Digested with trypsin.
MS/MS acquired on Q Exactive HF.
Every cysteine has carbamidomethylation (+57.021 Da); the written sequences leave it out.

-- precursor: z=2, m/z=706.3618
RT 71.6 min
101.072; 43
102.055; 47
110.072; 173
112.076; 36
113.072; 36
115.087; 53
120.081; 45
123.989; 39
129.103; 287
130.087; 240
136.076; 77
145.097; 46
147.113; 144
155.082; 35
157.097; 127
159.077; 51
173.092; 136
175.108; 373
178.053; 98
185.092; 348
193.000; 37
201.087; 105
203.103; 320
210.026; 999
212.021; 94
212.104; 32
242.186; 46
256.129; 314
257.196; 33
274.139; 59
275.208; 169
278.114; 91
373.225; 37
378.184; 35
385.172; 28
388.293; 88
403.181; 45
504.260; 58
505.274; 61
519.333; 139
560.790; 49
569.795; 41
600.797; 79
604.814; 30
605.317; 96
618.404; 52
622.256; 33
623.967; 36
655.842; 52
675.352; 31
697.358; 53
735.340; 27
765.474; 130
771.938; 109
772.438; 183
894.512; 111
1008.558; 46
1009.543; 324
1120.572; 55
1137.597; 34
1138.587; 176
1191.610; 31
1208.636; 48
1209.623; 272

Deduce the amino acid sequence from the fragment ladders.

Precursor neutral mass is 1410.709 Da (m/z 706.3618, charge state 2+).

y ladder from the C-terminus, baseline water + proton = 19.018:
y1 147.113: +128.095 = K
y2 275.208: +128.095 = K
y3 388.293: +113.085 = L/I
y4 519.333: +131.040 = M
y5 618.404: +99.071 = V
y6 765.474: +147.070 = F
y7 894.512: +129.038 = E
y8 1009.543: +115.031 = tentatively D
y9 1138.587: +129.044 = E
y10 1209.623: +71.036 = A
Taking the last y ion from MH+ leaves 202.09 = perhaps A + M, or T + T (order unknown)

Series: b; read from: N-terminus; start: a proton (1.007):
b2 203.103: +202.096 = perhaps A + M, or T + T (order unknown)
b3 274.139: +71.036 = A
b4 403.181: +129.042 = E

These steps get as far as [202.096 Da]AE[115.031 Da]EFVMLKK, leaving the gaps open. Read L as L or I.

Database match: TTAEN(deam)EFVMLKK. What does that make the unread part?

Gap 202.096 -> TT (202.095)
Gap 115.031 -> N(deam) (115.027)
The peptide's calculated mass is 1410.706 Da.

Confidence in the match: near certain, 99%
Peak assignments: immonium E = 102.055; immonium F = 120.081; y1-H2O = 129.103; y1-NH3 = 130.087; int(TA-CO) = 145.097; y1 = 147.113; int(TA-H2O) = 155.082; int(TA) = 173.092; a2 = 175.108; b2-H2O = 185.092; int(AE) = 201.087; b2 = 203.103; int(LK) = 242.186; b3-H2O = 256.129; y2-H2O = 257.196; b3 = 274.139; y2 = 275.208; int(MLK) = 373.225; int(FVM) = 378.184; b4-H2O = 385.172; y3 = 388.293; b4 = 403.181; y8²⁺ = 505.274; y4 = 519.333; y9-H2O²⁺ = 560.790; y9²⁺ = 569.795; y10²⁺ = 605.317; y5 = 618.404; y11²⁺ = 655.842; parent-H2O²⁺ = 697.358; y6 = 765.474; y7 = 894.512; y8 = 1009.543; y9-H2O = 1120.572; y9 = 1138.587; y10-H2O = 1191.610; y10 = 1209.623